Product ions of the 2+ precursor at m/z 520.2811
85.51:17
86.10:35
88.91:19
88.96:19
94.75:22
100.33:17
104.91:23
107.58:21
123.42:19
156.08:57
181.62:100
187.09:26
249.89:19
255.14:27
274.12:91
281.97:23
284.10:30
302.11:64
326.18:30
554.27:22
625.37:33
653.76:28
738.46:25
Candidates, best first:
1) DWLSLVAVH	50%
2) DWISLVAVH	50%
Interpreted peaks (top candidate): 86.10 (immonium L/I) | 156.08 (y1) | 255.14 (y2) | 274.12 (a2) | 284.10 (b2-H2O) | 302.11 (b2) | 326.18 (y3) | 625.37 (y6) | 738.46 (y7)

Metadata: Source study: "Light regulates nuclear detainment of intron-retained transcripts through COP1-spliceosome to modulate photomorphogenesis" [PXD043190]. Taxonomy: Arabidopsis thaliana. The sample: genotype: DCS1 overexpression (YFP tag); treatment: immunoprecipitation bait DCS1 (YFP tag). Digested with trypsin. Recorded with HCD fragmentation (instrument: Orbitrap Fusion).